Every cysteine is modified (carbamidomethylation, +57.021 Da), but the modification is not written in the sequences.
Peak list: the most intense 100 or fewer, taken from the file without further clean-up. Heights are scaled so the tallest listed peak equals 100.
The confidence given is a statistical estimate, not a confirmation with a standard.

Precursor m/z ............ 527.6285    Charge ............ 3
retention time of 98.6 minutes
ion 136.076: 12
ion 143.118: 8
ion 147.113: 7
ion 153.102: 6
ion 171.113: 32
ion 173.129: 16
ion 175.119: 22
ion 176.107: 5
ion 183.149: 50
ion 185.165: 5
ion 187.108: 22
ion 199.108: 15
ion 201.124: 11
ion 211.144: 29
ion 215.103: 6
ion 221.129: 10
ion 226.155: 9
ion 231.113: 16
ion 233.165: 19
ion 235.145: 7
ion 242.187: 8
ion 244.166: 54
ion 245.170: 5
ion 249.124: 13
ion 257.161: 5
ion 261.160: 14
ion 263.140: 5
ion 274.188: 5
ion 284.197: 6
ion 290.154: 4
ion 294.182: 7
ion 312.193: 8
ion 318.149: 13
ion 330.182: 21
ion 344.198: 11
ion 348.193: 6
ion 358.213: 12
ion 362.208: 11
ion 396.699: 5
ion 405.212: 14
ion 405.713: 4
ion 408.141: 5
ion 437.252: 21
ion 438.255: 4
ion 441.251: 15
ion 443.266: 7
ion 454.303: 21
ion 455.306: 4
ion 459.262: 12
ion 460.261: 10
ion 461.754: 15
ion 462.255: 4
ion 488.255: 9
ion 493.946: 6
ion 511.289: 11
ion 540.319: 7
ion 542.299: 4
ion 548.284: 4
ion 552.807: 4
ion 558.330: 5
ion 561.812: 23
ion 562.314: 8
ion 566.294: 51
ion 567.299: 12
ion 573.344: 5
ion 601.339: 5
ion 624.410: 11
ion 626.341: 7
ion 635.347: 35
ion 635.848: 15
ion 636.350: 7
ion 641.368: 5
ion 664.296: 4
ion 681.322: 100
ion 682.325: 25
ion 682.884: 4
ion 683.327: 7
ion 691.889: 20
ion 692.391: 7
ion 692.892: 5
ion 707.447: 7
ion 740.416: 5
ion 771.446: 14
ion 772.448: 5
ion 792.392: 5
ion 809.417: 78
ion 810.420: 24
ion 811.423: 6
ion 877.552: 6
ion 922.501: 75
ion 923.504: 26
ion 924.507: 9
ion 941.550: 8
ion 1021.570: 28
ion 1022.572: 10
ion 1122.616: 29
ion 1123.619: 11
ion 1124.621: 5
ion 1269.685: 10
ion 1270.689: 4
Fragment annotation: 136.076 [Imm-Y] | 171.113 [a2] | 173.129 [TV-CO internal] | 175.119 [y1] | 183.149 [PL-CO internal] | 199.108 [b2] | 201.124 [TV internal] | 211.144 [PL internal] | 221.129 [FT-CO internal] | 231.113 [FT-H2O internal] | 233.165 [LF-CO internal] | 235.145 [YV-CO internal] | 242.187 [LK internal] | 249.124 [FT internal] | 257.161 [y2-NH3] | 261.160 [LF internal] | 263.140 [YV internal] | 274.188 [y2] | 284.197 [a3] | 294.182 [b3-H2O] | 312.193 [b3] | 330.182 [FTV-H2O internal] | 344.198 [LFT-H2O internal] | 348.193 [FTV internal] | 358.213 [PLF internal] | 362.208 [LFT internal] | 396.699 [y6-NH3^2] | 405.212 [y6^2] | 405.713 [y6^2 isotope] | 408.141 [DEY internal] | 437.252 [y3] | 438.255 [y3 isotope] | 441.251 [b4-H2O] | 459.262 [b4] | 461.754 [y7^2] | 462.255 [y7^2 isotope] | 493.946 [y12^3] | 511.289 [y8^2] | 542.299 [b5-H2O] | 548.284 [y4-H2O] | 552.807 [y9-H2O^2] | 558.330 [PLFTV internal] | 561.812 [y9^2] | 562.314 [y9^2 isotope] | 566.294 [y4] | 567.299 [y4 isotope] | 626.341 [y10-H2O^2] | 635.347 [y10^2] | 635.848 [y10^2 isotope] | 636.350 [y10^2 2nd isotope] | 641.368 [b6-H2O] | 664.296 [y5-NH3] | 681.322 [y5] | 682.325 [y5 isotope] | 682.884 [y11-H2O^2] | 683.327 [y5 2nd isotope] | 691.889 [y11^2] | 692.391 [y11^2 isotope] | 692.892 [y11^2 2nd isotope] | 740.416 [y12^2] | 792.392 [y6-NH3] | 809.417 [y6] | 810.420 [y6 isotope] | 811.423 [y6 2nd isotope] | 922.501 [y7] | 923.504 [y7 isotope] | 924.507 [y7 2nd isotope] | 1021.570 [y8] | 1022.572 [y8 isotope] | 1122.616 [y9] | 1123.619 [y9 isotope] | 1124.621 [y9 2nd isotope] | 1269.685 [y10] | 1270.689 [y10 isotope]
Possible sequences:
- TPLFTVLKDEYVR [99%]
Formula: C74H117N17O21
Precursor mass error: +1.7 ppm
Matched intensity: 82%
Bond coverage: 12 of 12
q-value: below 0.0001
Species: Fusobacterium nucleatum
Measured neutral mass: 1579.864 Da
Order taken from the database: none
Probable second peptide in the scan: IGIM(+15.99)GIPIPK [z=2] - 147.113 [y1] | 244.166 [y2] | 454.303 [y4] | 488.255 [b5] | 601.339 [b6] | 624.410 [y6] | 771.446 [y7] | 941.550 [y9]

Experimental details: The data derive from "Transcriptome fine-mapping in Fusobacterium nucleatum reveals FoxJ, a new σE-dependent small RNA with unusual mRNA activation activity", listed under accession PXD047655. The sample analysed here came from Fusobacterium nucleatum subsp. nucleatum ATCC 23726. Sample details: strain: ATCC 23726; material: cells; genome: NZ_CP028109.1. The peptides result from digestion with trypsin. The measurements used Orbitrap Fusion as the mass spectrometer and HCD for fragmentation.